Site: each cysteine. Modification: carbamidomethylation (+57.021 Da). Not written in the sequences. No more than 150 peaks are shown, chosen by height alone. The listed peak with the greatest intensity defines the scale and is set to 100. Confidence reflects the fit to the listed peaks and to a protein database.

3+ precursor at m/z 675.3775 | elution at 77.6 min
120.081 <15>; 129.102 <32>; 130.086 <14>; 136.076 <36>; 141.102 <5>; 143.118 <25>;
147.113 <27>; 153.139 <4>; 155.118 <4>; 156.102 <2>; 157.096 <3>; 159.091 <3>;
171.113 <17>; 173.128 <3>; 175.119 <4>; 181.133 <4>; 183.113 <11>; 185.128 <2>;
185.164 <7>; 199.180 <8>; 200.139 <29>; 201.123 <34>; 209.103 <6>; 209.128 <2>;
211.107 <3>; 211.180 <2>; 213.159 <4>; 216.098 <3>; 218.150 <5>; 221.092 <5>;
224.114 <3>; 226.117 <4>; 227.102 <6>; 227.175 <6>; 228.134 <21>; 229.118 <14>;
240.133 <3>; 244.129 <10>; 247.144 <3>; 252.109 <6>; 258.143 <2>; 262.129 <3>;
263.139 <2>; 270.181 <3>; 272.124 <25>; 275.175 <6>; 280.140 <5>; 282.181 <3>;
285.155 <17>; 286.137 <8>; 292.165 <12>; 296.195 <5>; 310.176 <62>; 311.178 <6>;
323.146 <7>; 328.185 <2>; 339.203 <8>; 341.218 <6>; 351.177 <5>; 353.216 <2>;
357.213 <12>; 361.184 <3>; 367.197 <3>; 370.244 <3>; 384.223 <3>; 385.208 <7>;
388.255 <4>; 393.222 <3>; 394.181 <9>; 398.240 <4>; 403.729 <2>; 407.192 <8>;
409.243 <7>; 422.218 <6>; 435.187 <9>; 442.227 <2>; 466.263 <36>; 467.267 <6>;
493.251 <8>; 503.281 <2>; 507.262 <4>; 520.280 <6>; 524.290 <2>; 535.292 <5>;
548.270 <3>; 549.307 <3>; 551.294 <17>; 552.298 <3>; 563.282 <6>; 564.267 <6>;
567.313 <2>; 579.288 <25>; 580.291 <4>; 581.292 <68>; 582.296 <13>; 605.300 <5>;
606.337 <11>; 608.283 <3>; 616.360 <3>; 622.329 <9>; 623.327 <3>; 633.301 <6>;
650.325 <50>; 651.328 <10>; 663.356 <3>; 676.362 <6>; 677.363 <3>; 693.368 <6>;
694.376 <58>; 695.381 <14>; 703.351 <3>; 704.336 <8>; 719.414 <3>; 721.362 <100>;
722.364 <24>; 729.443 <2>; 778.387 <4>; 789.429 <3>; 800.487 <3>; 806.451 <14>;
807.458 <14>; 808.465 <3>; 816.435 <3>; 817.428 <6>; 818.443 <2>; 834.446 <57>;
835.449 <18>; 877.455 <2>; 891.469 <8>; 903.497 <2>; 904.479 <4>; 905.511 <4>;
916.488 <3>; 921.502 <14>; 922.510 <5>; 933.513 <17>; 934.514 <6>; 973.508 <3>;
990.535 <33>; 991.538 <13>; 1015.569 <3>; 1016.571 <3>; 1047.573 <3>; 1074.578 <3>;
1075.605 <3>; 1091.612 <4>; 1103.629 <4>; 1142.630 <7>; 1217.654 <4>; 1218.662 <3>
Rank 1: DIVNHAALVGLNILN(+0.98)GVYK
Confidence: 99%
Calculated mass: 2023.1102 Da
Error: +0.2 ppm
Explained intensity: 80%
Cleavages seen: 17 of 18
From protein: Coenzyme A disulfide reductase, putative (TDE_0153, Q73RD6)
Position in protein: 434-452
Organism: Treponema denticola
Precursor neutral mass: 2023.111 Da
Stretches of unproven order: D1-I2
Labelled peaks: 721.36 -> b7, 581.29 -> y5, 310.18 -> y2, 694.38 -> y6, 834.45 -> b8, 650.33 -> b6, 136.08 -> Y immonium, 466.26 -> y4, 201.12 -> a2, 990.54 -> b10, 129.10 -> y1-H2O, 200.14 -> internal LN-CO, 147.11 -> y1, 143.12 -> internal GL-CO, 579.29 -> b5, 272.12 -> internal N(+0.98)GV, 722.36 -> b7+i, 228.13 -> internal LN, 835.45 -> b8+i, 933.51 -> b9, 551.29 -> a5, 171.11 -> internal GL, 285.16 -> internal GLN, 921.50 -> y8, 807.46 -> y7, 229.12 -> b2, 130.09 -> y1-NH3, 695.38 -> y6+i, 806.45 -> a8, 582.30 -> y5+i, 991.54 -> b10+i, 292.17 -> y2-H2O, 651.33 -> b6+i, 394.18 -> internal NHAA, 435.19 -> internal N(+0.98)GVY, 622.33 -> a6, 286.14 -> internal LN(+0.98)G, 704.34 -> b7-NH3, 199.18 -> internal IL-CO, 323.15 -> internal NHA, 385.21 -> internal LN(+0.98)GV, 409.24 -> y3, 185.16 -> internal IV-CO, 693.37 -> a7, 311.18 -> y2+i, 227.18 -> internal IL, 934.51 -> b9+i, 209.10 -> internal HA, 467.27 -> y4+i, 341.22 -> internal LNI, 564.27 -> y5-NH3, 633.30 -> b6-NH3, 252.11 -> internal NH, 280.14 -> internal HAA, 922.51 -> y8+i, 351.18 -> internal VNH, 1217.65 -> b12, 904.48 -> y8-NH3, 398.24 -> internal GLNI, 1103.63 -> b11, 213.16 -> internal IV, 1091.61 -> y10, 580.29 -> b5+i, 157.10 -> internal VG, 703.35 -> b7-H2O, 211.11 -> b2-H2O, 808.47 -> y7+i, 1074.58 -> y10-NH3, 270.18 -> internal LVG, 393.22 -> internal HAAL, 623.33 -> a6+i, 361.18 -> b7^2, 816.44 -> b8-H2O, 552.30 -> a5+i, 224.11 -> internal NH-CO, 916.49 -> b9-NH3, 1218.66 -> b12+i, 973.51 -> b10-NH3, 384.22 -> internal VGLN, 442.23 -> b4, 263.14 -> internal VY, 328.19 -> b3, 185.13 -> internal AL

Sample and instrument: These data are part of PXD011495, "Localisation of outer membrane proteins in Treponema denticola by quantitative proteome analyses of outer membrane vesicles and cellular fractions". organism=Treponema denticola ATCC 35405. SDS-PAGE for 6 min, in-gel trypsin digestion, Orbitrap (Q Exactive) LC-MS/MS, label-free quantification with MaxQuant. Sample conditions: strain: ATCC 35405. Proteolytic enzyme: trypsin. Acquisition instrument: Q Exactive.